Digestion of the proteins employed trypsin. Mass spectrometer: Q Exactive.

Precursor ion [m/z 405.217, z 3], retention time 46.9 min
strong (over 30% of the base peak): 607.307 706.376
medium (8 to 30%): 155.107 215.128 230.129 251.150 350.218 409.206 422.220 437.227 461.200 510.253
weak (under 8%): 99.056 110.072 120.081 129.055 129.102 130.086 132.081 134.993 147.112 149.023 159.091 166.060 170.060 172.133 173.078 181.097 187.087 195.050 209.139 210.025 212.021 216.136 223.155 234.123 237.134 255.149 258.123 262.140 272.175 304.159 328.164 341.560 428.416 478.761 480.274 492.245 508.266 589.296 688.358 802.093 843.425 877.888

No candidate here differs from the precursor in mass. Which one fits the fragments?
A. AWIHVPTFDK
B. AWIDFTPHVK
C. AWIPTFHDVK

A, i.e. AWIHVPTFDK. b and y ions matched: 12 for A, 5 for B and 5 for C.

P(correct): 99%
Peak assignments: 110.07: H immonium, 120.08: F immonium, 129.10: y1-H2O, 130.09: y1-NH3, 147.11: y1, 159.09: W immonium, 209.14: int HV-CO, 223.16: int IH-CO, 230.13: a2, 237.13: int HV, 251.15: int IH, 258.12: b2, 262.14: y2, 304.16: y5++, 350.22: int IHV, 409.21: y3, 422.22: y7++, 437.23: int WIH, 461.20: int PTFD, 478.76: y8++, 480.27: a4, 492.25: y4-H2O, 508.27: b4, 510.25: y4, 589.30: y5-H2O, 607.31: y5, 688.36: y6-H2O, 706.38: y6, 843.43: y7